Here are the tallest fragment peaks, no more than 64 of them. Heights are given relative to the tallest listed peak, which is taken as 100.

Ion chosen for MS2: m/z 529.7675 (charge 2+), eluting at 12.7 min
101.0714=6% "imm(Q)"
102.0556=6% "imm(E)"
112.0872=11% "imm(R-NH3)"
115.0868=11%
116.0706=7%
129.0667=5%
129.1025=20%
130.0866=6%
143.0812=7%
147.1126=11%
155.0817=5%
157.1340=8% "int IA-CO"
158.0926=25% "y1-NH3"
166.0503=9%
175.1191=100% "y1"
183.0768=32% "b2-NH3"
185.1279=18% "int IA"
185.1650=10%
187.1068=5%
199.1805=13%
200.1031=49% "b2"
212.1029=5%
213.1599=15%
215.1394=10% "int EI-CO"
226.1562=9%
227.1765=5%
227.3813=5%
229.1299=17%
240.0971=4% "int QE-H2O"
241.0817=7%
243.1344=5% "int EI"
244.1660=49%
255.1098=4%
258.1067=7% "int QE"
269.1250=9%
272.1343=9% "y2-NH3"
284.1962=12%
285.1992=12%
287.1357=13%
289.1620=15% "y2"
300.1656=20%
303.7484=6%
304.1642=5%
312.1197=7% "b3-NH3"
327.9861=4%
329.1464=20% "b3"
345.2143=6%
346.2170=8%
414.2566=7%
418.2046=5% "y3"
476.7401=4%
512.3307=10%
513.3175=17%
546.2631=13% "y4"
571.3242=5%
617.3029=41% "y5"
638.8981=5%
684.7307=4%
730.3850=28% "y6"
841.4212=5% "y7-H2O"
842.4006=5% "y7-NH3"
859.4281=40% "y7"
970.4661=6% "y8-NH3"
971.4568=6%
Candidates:
#1 AQEIAQENR, probability 0.99
Modifications: none
Molecular formula: C42H71N15O17
Monoisotopic mass: 1057.5152 Da
Share of listed intensity explained: 56%
Protein's organism: Drosophila melanogaster

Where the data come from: This one is from Drosophila melanogaster. Pull-down of protein complexes from Drosophila adult head lysates with GFP-Trap agarose or GST antibody plus Protein A/G agarose; trypsin digestion; LC-MS/MS on Q Exactive; searched against UniProt Drosophila proteins. Experimental condition: extract: affinity pull-down. Protease for the digest: trypsin. The instrument was Q Exactive, and the fragmentation method was HCD.